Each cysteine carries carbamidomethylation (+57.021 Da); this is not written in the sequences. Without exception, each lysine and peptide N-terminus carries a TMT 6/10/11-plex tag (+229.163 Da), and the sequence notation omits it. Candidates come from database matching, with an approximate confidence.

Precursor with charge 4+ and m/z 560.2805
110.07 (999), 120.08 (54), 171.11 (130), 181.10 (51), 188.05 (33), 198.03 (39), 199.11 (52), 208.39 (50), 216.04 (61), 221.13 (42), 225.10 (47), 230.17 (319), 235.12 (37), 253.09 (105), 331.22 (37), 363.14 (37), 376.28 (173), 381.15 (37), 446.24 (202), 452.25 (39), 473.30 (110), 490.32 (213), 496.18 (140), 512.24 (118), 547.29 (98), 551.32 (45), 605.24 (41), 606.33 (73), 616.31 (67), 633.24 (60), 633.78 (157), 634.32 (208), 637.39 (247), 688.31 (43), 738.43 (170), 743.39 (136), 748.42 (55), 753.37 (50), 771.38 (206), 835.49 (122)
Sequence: TDTSHHDQDHPTFNK (0.99)
Modifications: only the fixed ones; Elemental formula: C90[13C]8H146N26[15N]2O32; Monoisotopic mass: 2237.0867 Da; Intensity explained: 87%; Backbone bonds with an ion: 12 of 14; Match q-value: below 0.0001
Ion assignments: 376.28 y1 | 490.32 y2 | 637.39 y3 | 738.43 y4 | 835.49 y5 | 331.22 b1 | 446.24 b2 | 547.29 b3 | 634.32 b4 | 771.38 b5 | 512.24 b7²⁺ | 633.78 b9²⁺ | 616.31 b4-H2O | 753.37 b5-H2O | 606.33 a4 | 743.39 a5 | 171.11 internal-PT-CO | 181.10 internal-PT-H2O | 199.11 internal-PT | 225.10 internal-SH | 235.12 internal-HP | 253.09 internal-HD | 381.15 internal-HDQ | 496.18 internal-HDQD | 110.07 imm(H) | 120.08 imm(F) | 230.17 tag ion

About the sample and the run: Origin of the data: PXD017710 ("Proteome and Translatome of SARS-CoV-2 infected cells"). Sample source (organism): Homo sapiens. Human cells were infected with SARS-CoV-2 and their proteome and translatome were profiled at 2, 6, 10 and 24 hours after infection. Samples were multiplexed with TMT labelling, with a bridge channel of control sample, and the pooled multiplex was fractionated by high-pH reversed-phase chromatography. Sample conditions: run type: fraction series; material: cells; fraction: 7. Peptides were generated by digestion with trypsin. Recorded with HCD fragmentation (instrument: Q Exactive HF).